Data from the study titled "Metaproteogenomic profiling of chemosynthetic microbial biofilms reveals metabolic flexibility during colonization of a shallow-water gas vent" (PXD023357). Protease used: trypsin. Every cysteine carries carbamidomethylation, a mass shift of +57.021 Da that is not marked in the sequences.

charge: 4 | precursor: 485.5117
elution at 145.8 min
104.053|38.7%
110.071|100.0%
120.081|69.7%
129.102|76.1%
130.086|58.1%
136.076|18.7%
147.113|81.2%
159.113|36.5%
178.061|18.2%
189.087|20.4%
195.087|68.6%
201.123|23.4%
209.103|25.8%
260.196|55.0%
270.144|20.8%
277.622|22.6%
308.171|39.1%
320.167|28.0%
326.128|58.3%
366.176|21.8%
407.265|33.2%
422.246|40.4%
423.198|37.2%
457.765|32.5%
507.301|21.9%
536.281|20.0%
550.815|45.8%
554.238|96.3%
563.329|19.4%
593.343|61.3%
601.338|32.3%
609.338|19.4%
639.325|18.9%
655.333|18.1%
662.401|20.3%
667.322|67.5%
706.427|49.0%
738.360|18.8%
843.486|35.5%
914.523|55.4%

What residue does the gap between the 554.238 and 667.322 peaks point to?
The separation is 113.084, consistent with leucine or isoleucine (L/I) at residue mass 113.084.

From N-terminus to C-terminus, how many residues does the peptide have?
It contains 17 residues.

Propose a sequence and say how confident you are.
MGHIDLATSVAHIWFLK (prob. 99%)

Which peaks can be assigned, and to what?
mz,ion
104.053,M immonium
110.071,H immonium
120.081,F immonium
129.102,y1-H2O+
130.086,y1-NH3+
147.113,y1+
189.087,internal TS
195.087,internal GH
209.103,internal AH
260.196,y2+
277.622,b5++
308.171,internal GHI
326.128,b3+
366.176,internal HID
407.265,y3+
422.246,y6++
423.198,internal GHID
457.765,y7++
507.301,y8++
550.815,y9++
554.238,b5+
593.343,y4+
601.338,y10++
639.325,a6+
667.322,b6+
706.427,y5+
738.360,b7+
843.486,y6+
914.523,y7+

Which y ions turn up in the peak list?
y1, y2, y3, y4, y5, y6, y7, y8, y9 and y10.

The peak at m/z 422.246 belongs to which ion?
mz=422.246; ion=y6++; description=the last 6 residues (HIWFLK), charge 2+